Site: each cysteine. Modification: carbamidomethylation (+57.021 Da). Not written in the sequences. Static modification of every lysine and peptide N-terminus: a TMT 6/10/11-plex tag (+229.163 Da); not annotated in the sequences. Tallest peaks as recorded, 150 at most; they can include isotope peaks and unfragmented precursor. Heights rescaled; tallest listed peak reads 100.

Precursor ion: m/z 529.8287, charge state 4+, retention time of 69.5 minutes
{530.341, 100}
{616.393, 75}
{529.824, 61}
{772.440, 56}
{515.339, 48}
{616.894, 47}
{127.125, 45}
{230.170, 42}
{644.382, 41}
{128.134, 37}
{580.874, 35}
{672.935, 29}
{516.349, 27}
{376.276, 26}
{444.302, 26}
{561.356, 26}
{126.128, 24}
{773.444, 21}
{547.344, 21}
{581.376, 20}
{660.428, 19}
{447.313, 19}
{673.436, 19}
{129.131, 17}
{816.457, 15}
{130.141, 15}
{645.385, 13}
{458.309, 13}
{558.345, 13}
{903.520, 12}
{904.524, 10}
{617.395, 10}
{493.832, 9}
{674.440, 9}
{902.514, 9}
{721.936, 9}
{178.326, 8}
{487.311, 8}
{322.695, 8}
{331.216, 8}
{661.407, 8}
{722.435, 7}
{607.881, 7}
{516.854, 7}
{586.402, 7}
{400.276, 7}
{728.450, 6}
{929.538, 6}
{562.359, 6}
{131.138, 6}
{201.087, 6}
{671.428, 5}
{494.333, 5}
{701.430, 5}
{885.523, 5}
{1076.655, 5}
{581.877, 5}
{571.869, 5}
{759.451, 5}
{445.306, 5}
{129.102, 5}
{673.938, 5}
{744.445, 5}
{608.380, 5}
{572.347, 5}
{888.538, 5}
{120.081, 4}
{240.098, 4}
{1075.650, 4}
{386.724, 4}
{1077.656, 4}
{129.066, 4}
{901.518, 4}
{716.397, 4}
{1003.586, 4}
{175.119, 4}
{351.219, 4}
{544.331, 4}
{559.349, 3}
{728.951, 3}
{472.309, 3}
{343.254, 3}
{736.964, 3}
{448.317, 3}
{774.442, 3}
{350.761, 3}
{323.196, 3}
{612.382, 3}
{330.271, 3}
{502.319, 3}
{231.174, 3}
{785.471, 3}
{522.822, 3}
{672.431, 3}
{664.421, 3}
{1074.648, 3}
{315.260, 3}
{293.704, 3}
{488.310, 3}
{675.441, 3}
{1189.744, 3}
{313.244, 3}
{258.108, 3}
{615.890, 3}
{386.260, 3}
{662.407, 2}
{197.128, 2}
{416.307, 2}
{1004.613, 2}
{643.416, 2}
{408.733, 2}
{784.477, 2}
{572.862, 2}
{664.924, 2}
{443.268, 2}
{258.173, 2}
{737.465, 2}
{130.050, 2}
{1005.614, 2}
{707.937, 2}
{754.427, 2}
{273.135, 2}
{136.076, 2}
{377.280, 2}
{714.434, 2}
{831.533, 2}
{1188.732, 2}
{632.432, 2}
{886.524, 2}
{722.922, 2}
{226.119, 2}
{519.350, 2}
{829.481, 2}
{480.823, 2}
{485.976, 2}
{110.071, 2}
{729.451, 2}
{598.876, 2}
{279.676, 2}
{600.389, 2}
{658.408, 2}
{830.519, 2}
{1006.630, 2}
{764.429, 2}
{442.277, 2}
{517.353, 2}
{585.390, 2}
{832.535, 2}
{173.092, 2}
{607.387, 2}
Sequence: TIAEQLAEKINAK - near certain, 99%
Chemical formula: C86[13C]12H169N20[15N]3O27
Monoisotopic mass: 2115.2872 Da
Error: -0.7 ppm
Explained intensity: 64%
Bonds covered: 12 of 12
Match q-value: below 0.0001
Source protein: Probable ATP-dependent RNA helicase DDX46 (DDX46, Q7L014)
Protein's organism: Homo sapiens
Annotation:
m/z 126.128: tag reporter
m/z 127.125: tag reporter
m/z 128.134: tag reporter
m/z 129.131: tag reporter
m/z 130.141: tag reporter
m/z 131.138: tag reporter
m/z 173.092: int(AE-CO)
m/z 201.087: int(AE)
m/z 230.170: whole tag
m/z 231.174: whole tag iso1
m/z 240.098: int(EQ-H2O)
m/z 258.108: int(EQ)
m/z 331.216: b1+
m/z 376.276: y1+
m/z 377.280: y1+ iso1
m/z 416.307: a2+
m/z 444.302: b2+
m/z 445.306: b2+ iso1
m/z 447.313: y2+
m/z 448.317: y2+ iso1
m/z 487.311: int(EK)
m/z 488.310: int(EK) iso1
m/z 515.339: b3+
m/z 516.349: y5++
m/z 516.854: y5++ iso1
m/z 517.353: y5++ iso2
m/z 544.331: y3-NH3+
m/z 558.345: int(AEK)
m/z 559.349: int(AEK) iso1
m/z 561.356: y3+
m/z 562.359: y3+ iso1
m/z 571.869: y6-H2O++
m/z 580.874: y6++
m/z 581.376: y6++ iso1
m/z 581.877: y6++ iso2
m/z 585.390: int(KIN)
m/z 600.389: int(EKI)
m/z 607.387: y7-H2O++
m/z 607.881: y7-NH3++
m/z 608.380: y7-NH3++ iso1
m/z 616.393: y7++
m/z 616.894: y7++ iso1
m/z 617.395: y7++ iso2
m/z 644.382: b4+
m/z 645.385: b4+ iso1
m/z 664.421: y8-NH3++
m/z 664.924: y8-NH3++ iso1
m/z 671.428: int(LAEK)
m/z 672.431: int(LAEK) iso1
m/z 672.935: y8++
m/z 673.436: y8++ iso1
m/z 673.938: y8++ iso2
m/z 714.434: int(EKIN)
m/z 721.936: b9++
m/z 722.435: b9++ iso1
m/z 728.450: y9-NH3++
m/z 728.951: y9-NH3++ iso1
m/z 729.451: y9-NH3++ iso2
m/z 736.964: y9++
m/z 737.465: y9++ iso1
m/z 744.445: a5+
m/z 754.427: b5-H2O+
m/z 772.440: b5+
m/z 773.444: b5+ iso1
m/z 774.442: b5+ iso2
m/z 885.523: b6+
m/z 886.524: b6+ iso1

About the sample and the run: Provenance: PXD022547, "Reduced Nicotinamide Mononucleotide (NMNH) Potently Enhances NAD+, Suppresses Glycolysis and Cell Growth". Sample: Homo sapiens. The sample: material: cultured cells. Protease used: trypsin. Measured on Orbitrap Fusion Lumos (HCD).